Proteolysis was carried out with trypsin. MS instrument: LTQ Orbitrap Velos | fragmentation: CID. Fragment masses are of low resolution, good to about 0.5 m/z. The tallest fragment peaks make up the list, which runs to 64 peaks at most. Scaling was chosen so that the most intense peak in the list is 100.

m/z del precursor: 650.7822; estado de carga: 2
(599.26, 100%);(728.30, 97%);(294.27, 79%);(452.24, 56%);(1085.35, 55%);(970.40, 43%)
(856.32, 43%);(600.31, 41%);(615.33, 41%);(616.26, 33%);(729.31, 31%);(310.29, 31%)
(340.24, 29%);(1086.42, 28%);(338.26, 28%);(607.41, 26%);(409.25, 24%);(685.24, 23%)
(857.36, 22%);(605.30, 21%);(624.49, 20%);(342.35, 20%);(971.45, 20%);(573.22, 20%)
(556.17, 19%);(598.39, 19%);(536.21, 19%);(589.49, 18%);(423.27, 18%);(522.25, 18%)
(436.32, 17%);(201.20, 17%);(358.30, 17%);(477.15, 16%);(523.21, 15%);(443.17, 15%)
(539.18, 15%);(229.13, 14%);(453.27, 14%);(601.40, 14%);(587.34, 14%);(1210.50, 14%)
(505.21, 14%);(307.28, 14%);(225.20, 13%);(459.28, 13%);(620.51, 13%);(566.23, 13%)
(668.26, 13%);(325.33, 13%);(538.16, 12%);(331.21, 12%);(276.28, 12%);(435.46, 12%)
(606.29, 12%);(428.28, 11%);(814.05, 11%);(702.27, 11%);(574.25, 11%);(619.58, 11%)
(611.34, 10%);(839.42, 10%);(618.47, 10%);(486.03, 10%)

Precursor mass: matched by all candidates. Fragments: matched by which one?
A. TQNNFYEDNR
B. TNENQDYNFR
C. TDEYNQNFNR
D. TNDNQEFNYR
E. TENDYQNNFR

TNDNQEFNYR, choice D.

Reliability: very strong
What each peak is: b(3) (331.21); y(2) (338.26); y(3) (452.24); y(3) isotope (453.27); b(5)-NH3 (556.17); b(5) (573.22); y(4) (599.26); y(4) isotope (600.31); b(6)-NH3 (685.24); b(6) (702.27); y(5) (728.30); y(5) isotope (729.31); y(6) (856.32); y(6) isotope (857.36); y(7) (970.40); y(7) isotope (971.45); y(8) (1085.35); y(8) isotope (1086.42)